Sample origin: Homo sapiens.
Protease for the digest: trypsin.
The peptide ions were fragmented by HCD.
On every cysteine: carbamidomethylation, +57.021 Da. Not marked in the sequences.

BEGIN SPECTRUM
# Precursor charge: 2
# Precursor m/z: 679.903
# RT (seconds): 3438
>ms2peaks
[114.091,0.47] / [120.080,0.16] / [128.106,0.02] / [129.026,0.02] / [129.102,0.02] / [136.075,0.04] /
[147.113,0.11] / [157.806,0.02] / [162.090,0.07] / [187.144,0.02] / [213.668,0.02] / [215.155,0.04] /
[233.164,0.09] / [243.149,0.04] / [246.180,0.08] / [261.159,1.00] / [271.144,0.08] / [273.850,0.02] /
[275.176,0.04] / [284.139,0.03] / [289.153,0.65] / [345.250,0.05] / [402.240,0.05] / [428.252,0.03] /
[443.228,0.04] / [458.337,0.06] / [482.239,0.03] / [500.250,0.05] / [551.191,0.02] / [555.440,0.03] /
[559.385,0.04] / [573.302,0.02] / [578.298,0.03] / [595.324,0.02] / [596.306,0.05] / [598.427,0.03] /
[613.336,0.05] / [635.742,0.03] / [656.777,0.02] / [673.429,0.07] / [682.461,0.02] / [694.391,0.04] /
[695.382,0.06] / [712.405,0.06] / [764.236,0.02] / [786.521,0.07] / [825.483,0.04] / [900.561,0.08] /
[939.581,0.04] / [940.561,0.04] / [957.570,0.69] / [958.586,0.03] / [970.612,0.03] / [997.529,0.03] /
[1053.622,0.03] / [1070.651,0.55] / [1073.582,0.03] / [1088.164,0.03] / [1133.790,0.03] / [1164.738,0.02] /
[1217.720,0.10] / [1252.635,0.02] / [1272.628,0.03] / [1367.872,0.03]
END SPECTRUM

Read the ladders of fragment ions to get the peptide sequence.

Neutral precursor mass: 1357.791 Da, from m/z 679.903 at charge 2+.

We read the y series from the C-terminus, starting from water plus a proton (19.018):
y1 147.113: +128.095 = K
y2 246.180: +99.067 = V
y3 345.250: +99.070 = V
y4 458.337: +113.087 = L/I
y5 559.385: +101.048 = T
y6 673.429: +114.044 = N
y7 786.521: +113.092 = L/I
y8 900.561: +114.040 = N
y9 957.570: +57.009 = G
y10 1070.651: +113.081 = L/I
y11 1217.720: +147.069 = F
What is left from the last y ion to MH+: 141.08 = V with the terminal +42.01

Starting from a proton (1.007), the b series reads from the N-terminus:
b? 289.153: +288.146 = a stretch of undetermined residues
b? 402.240: +113.087 = L/I
b? 573.302: +171.062 = a gap that fits G + N (order open)

Spectrum assigned to [Acetyl]-VFIGNLNTLVVK (calc. 1357.797 Da). Telling L from I takes more than these masses.

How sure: 99%
What each peak is:
y_1	147.113
y_2	246.180
y_3	345.250
y_4	458.337
y_5	559.385
y_6	673.429
y_7	786.521
y_8	900.561
y_9	957.570
y_10	1070.651
y_11	1217.720
b_2	289.153
b_3	402.240
b_5	573.302
y_1-H2O	129.102
y_9-H2O	939.581
y_9-NH3	940.561
y_10-NH3	1053.622
b_2-H2O	271.144
b_9-NH3	997.529
a_1	114.091
a_2	261.159
int NTLV	428.252
int NLNT	443.228
immonium F	120.080